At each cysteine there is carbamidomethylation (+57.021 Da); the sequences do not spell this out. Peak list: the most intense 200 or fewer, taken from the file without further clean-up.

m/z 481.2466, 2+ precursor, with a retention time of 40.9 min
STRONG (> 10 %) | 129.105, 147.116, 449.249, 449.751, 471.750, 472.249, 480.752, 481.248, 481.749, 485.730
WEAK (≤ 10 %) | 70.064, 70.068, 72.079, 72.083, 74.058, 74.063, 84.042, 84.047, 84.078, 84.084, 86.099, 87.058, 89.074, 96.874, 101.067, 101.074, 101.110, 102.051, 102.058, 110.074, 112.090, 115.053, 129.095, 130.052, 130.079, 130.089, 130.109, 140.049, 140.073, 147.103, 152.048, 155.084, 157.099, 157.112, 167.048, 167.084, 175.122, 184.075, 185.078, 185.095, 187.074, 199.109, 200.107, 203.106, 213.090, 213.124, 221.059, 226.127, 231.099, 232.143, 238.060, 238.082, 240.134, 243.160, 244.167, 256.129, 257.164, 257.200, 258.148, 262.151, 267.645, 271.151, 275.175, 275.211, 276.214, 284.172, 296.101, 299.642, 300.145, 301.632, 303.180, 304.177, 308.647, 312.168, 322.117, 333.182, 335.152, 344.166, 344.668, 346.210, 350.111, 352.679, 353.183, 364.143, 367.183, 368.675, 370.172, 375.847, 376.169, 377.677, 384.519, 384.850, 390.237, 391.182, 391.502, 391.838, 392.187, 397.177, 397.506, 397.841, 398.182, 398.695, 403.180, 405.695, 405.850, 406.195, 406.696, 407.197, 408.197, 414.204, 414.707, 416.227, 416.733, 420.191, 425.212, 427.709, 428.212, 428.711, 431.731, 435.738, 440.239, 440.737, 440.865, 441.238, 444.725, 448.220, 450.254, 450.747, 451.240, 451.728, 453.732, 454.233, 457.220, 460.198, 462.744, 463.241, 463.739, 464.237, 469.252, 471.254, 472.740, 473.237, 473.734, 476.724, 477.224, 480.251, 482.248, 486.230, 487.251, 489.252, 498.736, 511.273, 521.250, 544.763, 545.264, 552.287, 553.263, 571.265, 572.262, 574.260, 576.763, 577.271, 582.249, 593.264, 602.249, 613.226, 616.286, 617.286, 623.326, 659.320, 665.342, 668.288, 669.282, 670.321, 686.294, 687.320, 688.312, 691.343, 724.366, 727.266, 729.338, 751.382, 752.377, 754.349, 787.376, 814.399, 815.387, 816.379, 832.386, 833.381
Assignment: RNPTM[Oxidation]AQK
ID confidence: 90%
Mods: oxidation on M5; Chemical formula: C38H68N14O13S; Calculated monoisotopic mass: 960.4811 Da; Precursor mass error: -2.5 ppm; Cleavages seen: 5 of 7; Order not shown by the fragments: R1-N2, P3-T4
Interpreted peaks: 70.064: imm(P); 226.127: b(4)-18^2+; 243.160: a(2); 258.148: y(2)-17; 271.151: b(2); 275.175: y(2); 299.642: b(5)-18^2+; 300.145: b(5)-18^2+ isotope; 308.647: b(5)^2+; 344.166: b(6)^2+; 344.668: b(6)^2+ isotope; 346.210: y(3); 408.197: b(7)^2+; 449.249: parent-64^2+; 449.751: parent-64^2+ isotope; 450.254: parent-64^2+ 2nd isotope; 451.240: b(4)-18; 469.252: b(4); 472.249: parent-18^2+; 472.740: parent-17^2+; 473.237: parent-17^2+ isotope; 473.734: parent-17^2+ 2nd isotope; 481.248: parent^2+; 481.749: parent^2+ isotope; 482.248: parent^2+ 2nd isotope; 552.287: b(5)-64; 616.286: b(5); 617.286: b(5) isotope; 623.326: b(6)-64; 687.320: b(6); 691.343: y(6); 751.382: b(7)-64; 787.376: y(7)-18; 815.387: b(7)

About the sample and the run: Sample conditions: organism: Synechococcus; treatment: cyanophage infection. enzyme=trypsin. The peptide ions were fragmented by HCD; the mass spectrometer was Q Exactive.